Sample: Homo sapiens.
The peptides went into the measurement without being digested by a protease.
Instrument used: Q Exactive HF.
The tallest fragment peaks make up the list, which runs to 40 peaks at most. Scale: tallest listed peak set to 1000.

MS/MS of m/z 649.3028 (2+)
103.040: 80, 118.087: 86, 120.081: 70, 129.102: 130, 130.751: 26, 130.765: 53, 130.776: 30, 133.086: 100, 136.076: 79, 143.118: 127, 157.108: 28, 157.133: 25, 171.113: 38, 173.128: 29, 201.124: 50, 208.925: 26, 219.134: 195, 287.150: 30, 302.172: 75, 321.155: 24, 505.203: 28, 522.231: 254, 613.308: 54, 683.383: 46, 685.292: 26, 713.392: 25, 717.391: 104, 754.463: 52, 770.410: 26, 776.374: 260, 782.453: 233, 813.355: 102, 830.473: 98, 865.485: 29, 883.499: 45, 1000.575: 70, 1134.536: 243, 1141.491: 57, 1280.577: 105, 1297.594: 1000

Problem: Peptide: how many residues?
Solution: The peptide is 9 residues long.

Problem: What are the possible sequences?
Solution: RSYDYQFRY (0.99)

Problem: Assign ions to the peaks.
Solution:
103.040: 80 [none], 118.087: 86 [none], 120.081: 70 [imm(F)], 129.102: 130 [none], 130.751: 26 [none], 130.765: 53 [none], 130.776: 30 [none], 133.086: 100 [none], 136.076: 79 [imm(Y)], 143.118: 127 [none], 157.108: 28 [none], 157.133: 25 [none], 171.113: 38 [none], 173.128: 29 [none], 201.124: 50 [none], 208.925: 26 [none], 219.134: 195 [none], 287.150: 30 [none], 302.172: 75 [none], 321.155: 24 [y2-NH3], 505.203: 28 [b4-NH3], 522.231: 254 [b4], 613.308: 54 [y4], 683.383: 46 [none], 685.292: 26 [b5], 713.392: 25 [none], 717.391: 104 [none], 754.463: 52 [none], 770.410: 26 [none], 776.374: 260 [y5], 782.453: 233 [none], 813.355: 102 [b6], 830.473: 98 [none], 865.485: 29 [none], 883.499: 45 [none], 1000.575: 70 [none], 1134.536: 243 [none], 1141.491: 57 [y8], 1280.577: 105 [none], 1297.594: 1000 [prec]